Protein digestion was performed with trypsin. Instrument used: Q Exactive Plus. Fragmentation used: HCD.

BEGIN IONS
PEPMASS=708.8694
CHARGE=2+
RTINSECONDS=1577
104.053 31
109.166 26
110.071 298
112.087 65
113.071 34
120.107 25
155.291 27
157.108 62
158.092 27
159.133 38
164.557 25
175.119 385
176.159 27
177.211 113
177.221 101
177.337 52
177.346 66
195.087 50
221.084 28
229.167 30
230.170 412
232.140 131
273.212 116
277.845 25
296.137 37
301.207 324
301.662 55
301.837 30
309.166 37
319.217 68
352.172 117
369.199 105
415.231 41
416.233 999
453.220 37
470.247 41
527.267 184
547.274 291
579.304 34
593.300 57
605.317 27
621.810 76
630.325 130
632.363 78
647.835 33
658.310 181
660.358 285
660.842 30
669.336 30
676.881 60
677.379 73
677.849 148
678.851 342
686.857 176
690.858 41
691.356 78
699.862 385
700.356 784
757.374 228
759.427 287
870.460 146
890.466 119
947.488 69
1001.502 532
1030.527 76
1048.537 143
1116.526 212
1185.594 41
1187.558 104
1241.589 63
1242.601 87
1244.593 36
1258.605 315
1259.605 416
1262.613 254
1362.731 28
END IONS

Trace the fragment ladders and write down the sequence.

The precursor ion (m/z 708.8694, charge 2+) has a neutral mass of 1415.724 Da.

Starting from water plus a proton (19.018), the y series reads from the C-terminus:
y1 175.119: +156.101 = R
y2 232.140: +57.021 = G
y3 369.199: +137.059 = H
y4 470.247: +101.048 = T
y5 527.267: +57.020 = G
y6 658.310: +131.043 = M
y7 757.374: +99.064 = V
y8 870.460: +113.086 = L/I
y9 1001.502: +131.042 = M
y10 1116.526: +115.024 = D
Subtracting the last y ion from MH+: 300.21 = A with the terminal +229.16

b series read N-terminus first; origin at a proton (1.007):
b1 301.207: +300.200 = A with the terminal +229.16
b2 416.233: +115.026 = D
b3 547.274: +131.041 = M
b4 660.358: +113.084 = L/I
b5 759.427: +99.069 = V
b6 890.466: +131.039 = M
b7 947.488: +57.022 = G
b8 1048.537: +101.049 = T
b9 1185.594: +137.057 = H
MH+ minus water minus the last b ion: 213.13 = a gap consistent with G + R, or N + V

The matched peptide is [+229.1629]-ADMIVMGTHGR, calculated mass 1415.722 Da. The steps do not tell L from I, so the letters chosen there are not shown by the ladders.

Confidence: 99%
Fragment ions: 104.053 imm(M), 110.071 imm(H), 112.087 imm(R-17), 157.108 y1-18, 158.092 y1-17, 175.119 y1, 195.087 internal-HG, 230.170 intact tag, 232.140 y2, 273.212 a1, 296.137 internal-GTH, 301.207 b1, 352.172 y3-17, 369.199 y3, 416.233 b2, 453.220 y4-17, 470.247 y4, 527.267 y5, 547.274 b3, 593.300 b9^2+, 621.810 b10^2+, 632.363 a4, 658.310 y6, 660.358 b4, 699.862 precursor-18^2+, 700.356 precursor-17^2+, 757.374 y7, 759.427 b5, 870.460 y8, 890.466 b6, 947.488 b7, 1001.502 y9, 1030.527 b8-18, 1048.537 b8, 1116.526 y10, 1185.594 b9